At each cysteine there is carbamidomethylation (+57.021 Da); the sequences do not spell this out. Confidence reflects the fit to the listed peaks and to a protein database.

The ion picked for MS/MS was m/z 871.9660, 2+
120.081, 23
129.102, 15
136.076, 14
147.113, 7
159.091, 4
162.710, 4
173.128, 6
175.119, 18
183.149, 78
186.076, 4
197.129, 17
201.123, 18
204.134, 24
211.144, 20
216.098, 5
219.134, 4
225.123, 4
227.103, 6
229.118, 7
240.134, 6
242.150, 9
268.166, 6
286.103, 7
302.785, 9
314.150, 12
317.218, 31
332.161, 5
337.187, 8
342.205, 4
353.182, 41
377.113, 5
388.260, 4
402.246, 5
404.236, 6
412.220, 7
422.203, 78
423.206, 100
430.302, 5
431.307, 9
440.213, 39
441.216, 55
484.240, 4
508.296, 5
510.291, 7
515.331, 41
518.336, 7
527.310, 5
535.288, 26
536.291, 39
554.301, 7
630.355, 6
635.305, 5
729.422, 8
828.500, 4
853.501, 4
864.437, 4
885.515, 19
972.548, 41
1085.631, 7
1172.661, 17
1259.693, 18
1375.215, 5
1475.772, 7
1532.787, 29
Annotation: 175.12 = y1; 402.25 = y3; 515.33 = y4; 630.36 = y5; 729.42 = y6; 828.50 = y7; 885.52 = y8; 972.55 = y9; 1085.63 = y10; 1172.66 = y11; 1259.69 = y12; 1475.77 = y14; 1532.79 = y15; 211.14 = b2; 268.17 = b3; 484.24 = b5; 337.19 = b4-18; 183.15 = a2; 342.21 = int(DLI)
Proposed sequence: PIGSESSLSGVVDLINR
Probability correct: 99%
Next best: nothing close
Chemical formula: C74H127N21O27
Calculated monoisotopic mass: 1741.9210 Da
Explained intensity: 32%
Backbone bonds with an ion: 13 of 16
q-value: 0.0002
Protein match: Elongation factor G, mitochondrial (MEF1, P25039)
Residues: 232-248
Organism: Saccharomyces cerevisiae
Termini: one end was not made by the enzyme
Stretches of unproven order: P1-I2, S4-E5, I15-N16

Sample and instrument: Sampled organism(s): Saccharomyces cerevisiae. Baker's yeast strains (wild type, RPN4 deletion, and reduced-proteasome PRE1 promoter mutant) were exposed briefly to ethanol. The proteomes were compared to see how the ubiquitin-proteasome system and Rpn4 shape the ethanol stress response. Recorded for this sample: medium: YPD. Proteolysis: trypsin. Acquired on Q Exactive HF.